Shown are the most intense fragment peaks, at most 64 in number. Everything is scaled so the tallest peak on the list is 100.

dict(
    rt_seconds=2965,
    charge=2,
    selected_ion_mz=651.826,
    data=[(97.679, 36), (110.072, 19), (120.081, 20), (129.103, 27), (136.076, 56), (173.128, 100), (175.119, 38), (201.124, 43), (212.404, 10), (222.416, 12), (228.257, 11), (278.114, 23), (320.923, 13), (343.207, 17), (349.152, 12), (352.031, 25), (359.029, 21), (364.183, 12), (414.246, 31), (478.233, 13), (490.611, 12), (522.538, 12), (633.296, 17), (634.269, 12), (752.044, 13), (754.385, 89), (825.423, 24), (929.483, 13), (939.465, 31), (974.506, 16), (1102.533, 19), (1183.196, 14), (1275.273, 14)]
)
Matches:
  TVYNAPQDAPAR (prob. 0.99)
Modified residues: none
Chemical formula: C56H87N17O19
Bonds covered: 7 of 11
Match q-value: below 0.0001
Protein match: Uncharacterized protein (LtaPh_0306200, A0A640K7P3)
Protein positions: 505-516
Observed mass: 1301.637 Da
Order taken from the database: T1-V2, P6-D8, P10-A11
Annotation: a2 = 173.128, y7 = 754.385, Imm-Y = 136.076, b2 = 201.124, y1 = 175.119, y4 = 414.246, y9 = 939.465, y8 = 825.423, int(YN) = 278.114, y10 = 1102.533, y3 = 343.207, b4 = 478.233, b3 = 364.183, int(YNA) = 349.152

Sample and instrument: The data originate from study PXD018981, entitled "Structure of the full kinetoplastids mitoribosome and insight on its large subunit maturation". Species listed for the study: Leishmania tarentolae and Trypanosoma cruzi cruzi. Proteins were digested with trypsin. Instrument: Q Exactive, HCD.